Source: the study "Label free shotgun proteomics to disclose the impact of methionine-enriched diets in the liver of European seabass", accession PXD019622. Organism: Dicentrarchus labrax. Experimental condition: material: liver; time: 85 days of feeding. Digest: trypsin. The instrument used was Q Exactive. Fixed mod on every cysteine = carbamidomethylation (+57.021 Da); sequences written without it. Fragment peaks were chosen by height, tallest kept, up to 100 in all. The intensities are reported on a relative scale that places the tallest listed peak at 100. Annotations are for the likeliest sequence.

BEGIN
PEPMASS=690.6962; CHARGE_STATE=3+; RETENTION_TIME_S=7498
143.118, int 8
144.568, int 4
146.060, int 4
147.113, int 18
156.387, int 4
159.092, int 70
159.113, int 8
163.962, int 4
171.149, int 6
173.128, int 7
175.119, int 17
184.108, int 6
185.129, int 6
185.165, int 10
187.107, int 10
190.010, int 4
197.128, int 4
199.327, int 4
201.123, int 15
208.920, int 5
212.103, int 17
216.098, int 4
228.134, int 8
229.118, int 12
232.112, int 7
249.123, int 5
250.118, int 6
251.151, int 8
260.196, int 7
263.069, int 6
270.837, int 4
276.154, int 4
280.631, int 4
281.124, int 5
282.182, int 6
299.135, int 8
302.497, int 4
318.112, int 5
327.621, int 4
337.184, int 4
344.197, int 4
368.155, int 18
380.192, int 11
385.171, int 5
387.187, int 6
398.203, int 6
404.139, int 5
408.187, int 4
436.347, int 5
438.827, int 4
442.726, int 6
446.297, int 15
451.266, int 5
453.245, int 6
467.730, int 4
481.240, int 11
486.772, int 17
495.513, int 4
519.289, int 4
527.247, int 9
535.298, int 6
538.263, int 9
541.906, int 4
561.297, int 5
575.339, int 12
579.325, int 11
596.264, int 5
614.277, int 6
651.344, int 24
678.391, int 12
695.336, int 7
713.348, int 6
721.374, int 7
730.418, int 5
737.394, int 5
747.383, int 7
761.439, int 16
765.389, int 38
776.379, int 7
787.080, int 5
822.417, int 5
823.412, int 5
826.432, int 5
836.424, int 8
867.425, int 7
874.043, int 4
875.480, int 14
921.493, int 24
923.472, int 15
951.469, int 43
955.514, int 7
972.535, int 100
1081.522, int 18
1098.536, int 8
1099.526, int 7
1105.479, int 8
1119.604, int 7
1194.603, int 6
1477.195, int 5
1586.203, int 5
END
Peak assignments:
147.113  y1 +K
260.196  y2 +L
446.297  y4 +SV
575.339  y5 +E
761.439  y7 +SV
875.480  y8 +N
972.535  y9 +P
486.772  y9^2
1119.604  y10 +F
368.155  b3 +TEH
481.240  b4 +L
538.263  b5 +G
651.344  b6 +L
765.389  b7 +N
951.469  b8 +W
1098.536  b9 +F
955.514  y9-NH3
747.383  b7-H2O
453.245  a4
737.394  a7
923.472  a8
159.113  internal SV-CO
184.108  internal PN-CO
187.107  internal SV
201.123  internal VE-CO
212.103  internal PN
228.134  internal LN
229.118  internal VE
251.151  internal HL
281.124  internal PNS-H2O
299.135  internal PNS
380.192  internal EHL
398.203  internal PNSV
527.247  internal PNSVE
614.277  internal PNSVES
159.092  imm W
Likeliest peptide: TEHLGLNWFPNSVESVLK
Match confidence: confident
PTMs: none
Chemical formula: C95H144N24O28
Monoisotopic mass: 2069.0582 Da
Error: +4.1 ppm
Protein: Proteasome activator complex subunit 4 (psme4a, A0A8C4GY46)
Protein positions: 142-159
Species: Dicentrarchus labrax
Order taken from the database: T1-H3, S12-V13, S15-V16